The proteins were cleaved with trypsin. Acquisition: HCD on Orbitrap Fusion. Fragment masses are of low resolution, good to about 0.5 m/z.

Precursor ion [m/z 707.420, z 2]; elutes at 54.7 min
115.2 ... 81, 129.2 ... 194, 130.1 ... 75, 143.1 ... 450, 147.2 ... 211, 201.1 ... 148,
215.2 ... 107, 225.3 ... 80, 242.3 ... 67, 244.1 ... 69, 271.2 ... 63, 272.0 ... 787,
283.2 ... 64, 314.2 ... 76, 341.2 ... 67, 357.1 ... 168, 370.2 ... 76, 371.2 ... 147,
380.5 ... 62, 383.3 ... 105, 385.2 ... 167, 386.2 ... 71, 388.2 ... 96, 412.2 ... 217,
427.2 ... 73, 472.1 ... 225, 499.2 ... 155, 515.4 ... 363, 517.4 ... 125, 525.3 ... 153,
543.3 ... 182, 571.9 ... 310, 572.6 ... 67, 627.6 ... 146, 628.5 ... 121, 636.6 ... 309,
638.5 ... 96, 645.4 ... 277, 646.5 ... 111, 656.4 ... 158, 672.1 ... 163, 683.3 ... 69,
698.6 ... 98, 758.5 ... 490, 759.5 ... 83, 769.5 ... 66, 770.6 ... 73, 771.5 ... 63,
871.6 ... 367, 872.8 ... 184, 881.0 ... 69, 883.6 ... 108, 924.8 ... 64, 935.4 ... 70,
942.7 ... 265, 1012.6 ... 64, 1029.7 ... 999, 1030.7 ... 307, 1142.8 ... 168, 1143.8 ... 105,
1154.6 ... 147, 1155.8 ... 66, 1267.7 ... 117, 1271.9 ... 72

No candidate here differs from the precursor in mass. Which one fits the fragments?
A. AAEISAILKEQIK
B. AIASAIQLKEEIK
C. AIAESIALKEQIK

The answer is A, AAEISAILKEQIK. Series b and y, matched ions: 23 for A, 7 for B and 15 for C.

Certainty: almost certain, 99%
Peak identities: 147.2 [y1], 388.2 [y3], 517.4 [y4], 645.4 [y5], 758.5 [y6], 871.6 [y7], 942.7 [y8], 1029.7 [y9], 515.4 [y9++], 1142.8 [y10], 571.9 [y10++], 1271.9 [y11], 636.6 [y11++], 672.1 [y12++], 143.1 [b2], 272.0 [b3], 385.2 [b4], 543.3 [b6], 656.4 [b7], 769.5 [b8], 1154.6 [b11], 1267.7 [b12], 129.2 [y1-H2O], 242.3 [y2-H2O], 370.2 [y3-H2O], 499.2 [y4-H2O], 924.8 [y8-H2O], 1012.6 [y9-NH3], 525.3 [b6-H2O], 638.5 [b7-H2O], 115.2 [a2], 244.1 [a3], 472.1 [y8++ or b5], 627.6 [y11-H2O++ or y5-H2O], 698.6 [precursor-H2O++], 646.5 [y5 13C], 759.5 [y6 13C], 872.8 [y7 13C], 1030.7 [y9 13C], 1143.8 [y10 13C], 1155.8 [b11 13C]